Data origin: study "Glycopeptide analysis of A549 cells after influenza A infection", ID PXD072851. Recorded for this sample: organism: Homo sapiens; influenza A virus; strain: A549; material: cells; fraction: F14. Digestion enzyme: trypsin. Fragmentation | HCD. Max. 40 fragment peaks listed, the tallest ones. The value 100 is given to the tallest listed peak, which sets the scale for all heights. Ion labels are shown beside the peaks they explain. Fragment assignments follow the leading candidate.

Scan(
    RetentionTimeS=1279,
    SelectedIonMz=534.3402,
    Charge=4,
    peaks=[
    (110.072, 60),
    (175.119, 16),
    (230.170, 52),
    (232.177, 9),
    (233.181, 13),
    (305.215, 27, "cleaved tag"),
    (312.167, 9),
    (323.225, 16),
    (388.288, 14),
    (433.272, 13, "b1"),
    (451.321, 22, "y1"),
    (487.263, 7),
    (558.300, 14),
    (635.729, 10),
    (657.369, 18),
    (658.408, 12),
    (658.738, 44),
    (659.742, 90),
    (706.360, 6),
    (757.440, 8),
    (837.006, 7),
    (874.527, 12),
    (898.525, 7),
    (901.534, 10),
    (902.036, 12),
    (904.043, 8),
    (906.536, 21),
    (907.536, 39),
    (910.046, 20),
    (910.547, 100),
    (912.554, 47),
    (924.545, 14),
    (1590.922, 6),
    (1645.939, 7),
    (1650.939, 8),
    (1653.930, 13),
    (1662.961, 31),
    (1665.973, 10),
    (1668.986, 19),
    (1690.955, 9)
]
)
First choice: (tmtpro)-QK(tmtpro)EEQK(tmtpro)K(tmtpro)
Confidence: 90%
PTMs: a TMTpro tag on the N-terminus, a TMTpro tag on K2, a TMTpro tag on K6 and a TMTpro tag on K7 | Chemical formula: C70[13C]28H168N16[15N]8O26 | Bonds covered: 2 of 6 | Measured neutral mass: 2133.332 Da